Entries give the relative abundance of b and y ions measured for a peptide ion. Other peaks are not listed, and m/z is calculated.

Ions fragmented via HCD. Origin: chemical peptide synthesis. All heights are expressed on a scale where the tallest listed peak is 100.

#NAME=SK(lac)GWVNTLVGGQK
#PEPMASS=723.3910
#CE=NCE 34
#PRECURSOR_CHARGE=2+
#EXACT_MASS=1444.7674
ProductMz	I(rel)	Annotation
147.113	87	y1
288.155	79	b2
301.187	10	y6^2
332.193	12	y3
345.177	86	b3
389.214	94	y4
488.283	44	y5
531.256	11	b4
601.367	25	y6
702.414	28	y7
816.457	78	y8
915.526	85	y9
1101.605	74	y10
1158.627	100	y11
//

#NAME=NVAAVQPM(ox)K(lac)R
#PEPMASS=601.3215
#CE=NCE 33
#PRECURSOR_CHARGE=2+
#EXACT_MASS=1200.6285
ProductMz	I(rel)	Annotation
175.119	51	y1
214.119	85	b2
285.156	66	b3
356.193	48	b4
375.235	7	y2
455.261	11	b5
619.323	100	y4
747.382	52	y5
827.408	22	b8
846.450	43	y6
917.487	47	y7
988.524	85	y8
//

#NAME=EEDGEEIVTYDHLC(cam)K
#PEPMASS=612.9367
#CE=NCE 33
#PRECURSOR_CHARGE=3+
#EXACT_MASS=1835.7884
ProductMz	I(rel)	Annotation
147.113	36	y1
259.092	22	b2
307.143	24	y2
418.192	6	y6^2
420.228	16	y3
431.141	27	b4
468.716	30	y7^2
518.250	27	y8^2
557.286	27	y4
672.313	26	y5
835.377	38	y6
936.424	100	y7
1035.493	49	y8
1148.577	12	y9
//

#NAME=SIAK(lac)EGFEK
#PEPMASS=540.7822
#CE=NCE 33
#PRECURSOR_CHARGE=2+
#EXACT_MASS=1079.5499
ProductMz	I(rel)	Annotation
147.113	16	y1
201.123	33	b2
272.160	15	b3
276.155	8	y2
405.206	3	y6^2
423.224	5	y3
440.724	7	y7^2
480.245	23	y4
609.288	31	y5
809.404	24	y6
880.441	100	y7
//

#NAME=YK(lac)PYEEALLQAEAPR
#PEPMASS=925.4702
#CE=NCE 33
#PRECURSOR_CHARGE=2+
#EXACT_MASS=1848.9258
ProductMz	I(rel)	Annotation
175.119	8	y1
272.172	7	y2
343.209	13	y3
364.187	22	b2
461.239	3	b3
472.251	4	y4
543.289	9	y5
654.330	2	b10^2
671.347	16	y6
695.354	1	y12^2
743.880	3	y13^2
784.431	20	y7
843.938	2	y14^2
897.515	14	y8
953.425	1	b7
968.552	17	y9
1066.509	1	b8
1097.595	18	y10
1226.638	19	y11
1389.701	10	y12
1486.754	100	y13
//

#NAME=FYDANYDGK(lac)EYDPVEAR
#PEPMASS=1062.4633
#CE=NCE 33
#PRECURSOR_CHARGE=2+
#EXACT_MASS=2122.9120
ProductMz	I(rel)	Annotation
175.119	15	y1
246.156	17	y2
311.139	8	b2
375.199	9	y3
426.166	20	b3
497.203	3	b4
571.320	100	y5
611.246	3	b5
686.347	9	y6
774.309	2	b6
849.410	11	y7
978.453	15	y8
1178.569	5	y9
1235.590	23	y10
1350.617	21	y11
1513.681	10	y12
1627.724	6	y13
1698.761	2	y14
1813.787	1	y15
//

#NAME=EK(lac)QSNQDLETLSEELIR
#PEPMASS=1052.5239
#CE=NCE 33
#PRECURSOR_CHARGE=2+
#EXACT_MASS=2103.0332
ProductMz	I(rel)	Annotation
175.119	38	y1
288.203	16	y2
330.166	39	b2
401.287	19	y3
458.225	28	b3
530.330	29	y4
659.299	6	b5
659.372	19	y5
746.404	82	y6
859.488	44	y7
960.536	100	y8
1089.579	84	y9
1202.663	65	y10
1317.690	96	y11
1445.748	46	y12
1559.791	42	y13
1646.823	69	y14
1774.882	17	y15
//

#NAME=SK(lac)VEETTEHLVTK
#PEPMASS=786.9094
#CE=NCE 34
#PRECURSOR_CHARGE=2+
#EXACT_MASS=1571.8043
ProductMz	I(rel)	Annotation
147.113	44	y1
248.160	18	y2
288.155	100	b2
347.229	7	y3
387.224	27	b3
460.313	9	y4
516.266	13	b4
597.372	11	y5
827.462	8	y7
928.510	16	y8
1057.552	16	y9
1186.595	51	y10
1226.590	8	b10
1285.663	38	y11
//

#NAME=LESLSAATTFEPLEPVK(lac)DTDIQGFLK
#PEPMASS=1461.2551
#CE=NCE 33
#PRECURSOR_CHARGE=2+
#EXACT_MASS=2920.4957
ProductMz	I(rel)	Annotation
147.113	6	y1
243.134	34	b2
260.197	10	y2
330.166	33	b3
407.265	7	y3
443.250	4	b4
464.287	30	y4
530.282	5	b5
592.345	32	y5
601.319	9	b6
672.356	9	b7
705.429	42	y6
773.404	4	b8
820.456	16	y7
921.504	41	y8
1021.520	4	b10
1036.531	34	y9
1236.647	35	y10
1335.715	7	y11
1432.768	100	y12
1561.811	9	y13
1674.895	4	y14
1771.948	62	y15
1900.990	6	y16
//

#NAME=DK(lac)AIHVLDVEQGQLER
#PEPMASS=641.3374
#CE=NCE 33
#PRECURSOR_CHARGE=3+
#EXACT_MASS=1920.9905
ProductMz	I(rel)	Annotation
175.119	34	y1
304.162	16	y2
316.150	20	b2
319.169	12	b5^2
365.696	4	y6^2
368.703	9	b6^2
387.187	21	b3
417.246	20	y3
425.245	3	b7^2
482.759	34	b8^2
500.271	8	b4
532.293	3	b9^2
545.304	17	y4
602.326	100	y5
637.330	38	b5
711.870	5	y12^2
730.384	81	y6
849.483	19	b7
859.427	53	y7
958.495	10	y8
964.510	85	b8
1063.578	33	b9
1073.522	20	y9
1186.606	17	y10
1192.621	19	b10
1285.675	9	y11
//

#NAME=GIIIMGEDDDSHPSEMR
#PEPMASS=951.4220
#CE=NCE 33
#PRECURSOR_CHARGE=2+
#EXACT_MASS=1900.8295
ProductMz	I(rel)	Annotation
171.113	20	b2
175.119	22	y1
284.197	100	b3
306.159	22	y2
397.281	21	b4
522.234	4	y4
619.287	84	y5
687.765	7	y12^2
753.285	21	y13^2
756.346	12	y6
809.827	8	y14^2
843.378	42	y7
958.405	18	y8
1073.432	16	y9
1188.459	21	y10
1283.557	4	b12
1317.501	12	y11
1374.523	76	y12
1505.563	59	y13
1618.647	15	y14
1731.731	3	y15
//

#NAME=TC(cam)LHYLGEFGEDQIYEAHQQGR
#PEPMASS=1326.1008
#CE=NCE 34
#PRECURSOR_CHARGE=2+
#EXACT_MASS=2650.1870
ProductMz	I(rel)	Annotation
175.119	27	y1
262.086	45	b2
360.199	30	y3
375.170	25	b3
488.258	16	y4
512.229	100	b4
625.316	38	y5
675.292	81	b5
696.354	38	y6
788.376	39	b6
825.396	21	y7
988.460	37	y8
1229.602	47	y10
1530.693	20	y13
1863.826	22	y16
//

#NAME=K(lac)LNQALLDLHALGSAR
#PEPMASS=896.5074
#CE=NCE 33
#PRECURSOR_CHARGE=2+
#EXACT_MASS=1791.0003
ProductMz	I(rel)	Annotation
175.119	13	y1
246.156	6	y2
314.207	42	b2
333.188	5	y3
390.210	32	y4
428.250	34	b3
470.254	3	y9^2
503.294	26	y5
526.796	2	y10^2
556.309	20	b4
574.331	45	y6
583.338	4	y11^2
618.857	6	y12^2
627.346	24	b5
682.886	3	y13^2
711.390	54	y7
739.907	17	y14^2
740.430	13	b6
796.449	5	y15^2
824.474	73	y8
853.514	2	b7
939.501	81	y9
968.541	6	b8
1052.585	97	y10
1081.625	2	b9
1165.669	100	y11
1218.684	7	b10
1236.706	73	y12
1289.721	7	b11
1364.765	27	y13
1402.805	4	b12
1478.807	53	y14
1591.891	7	y15
//